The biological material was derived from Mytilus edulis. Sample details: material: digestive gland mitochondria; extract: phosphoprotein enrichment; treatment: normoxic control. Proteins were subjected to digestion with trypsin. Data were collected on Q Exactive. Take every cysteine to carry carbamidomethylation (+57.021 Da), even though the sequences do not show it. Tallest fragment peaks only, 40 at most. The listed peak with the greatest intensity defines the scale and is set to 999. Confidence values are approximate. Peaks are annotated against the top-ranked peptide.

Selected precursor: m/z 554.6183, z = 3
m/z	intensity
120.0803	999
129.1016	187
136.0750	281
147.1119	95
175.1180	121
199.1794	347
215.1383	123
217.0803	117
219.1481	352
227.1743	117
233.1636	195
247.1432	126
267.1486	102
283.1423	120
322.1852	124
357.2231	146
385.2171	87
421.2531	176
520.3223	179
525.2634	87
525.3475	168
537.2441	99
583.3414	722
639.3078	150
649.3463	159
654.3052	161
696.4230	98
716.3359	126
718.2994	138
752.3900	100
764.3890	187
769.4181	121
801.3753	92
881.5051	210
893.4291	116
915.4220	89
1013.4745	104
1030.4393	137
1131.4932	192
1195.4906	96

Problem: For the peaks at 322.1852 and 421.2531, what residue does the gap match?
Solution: A gap of 99.0679 fits valine (V), residue mass 99.0684.

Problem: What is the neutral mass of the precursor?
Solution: (m/z − 1.00728) × 3 = 1660.833 Da.

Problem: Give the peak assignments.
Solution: 175.1180 is y(1), 322.1852 is y(2), 421.2531 is y(3), 520.3223 is y(4), 764.3890 is y(6), 893.4291 is y(7), 357.2231 is b(3), 769.4181 is b(7), 385.2171 is b(7)++, 1013.4745 is b(9), 752.3900 is b(7)-NH3, 120.0803 is immonium F

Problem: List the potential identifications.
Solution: SRLPVSEEDEVVFR
Probability correct: 0.99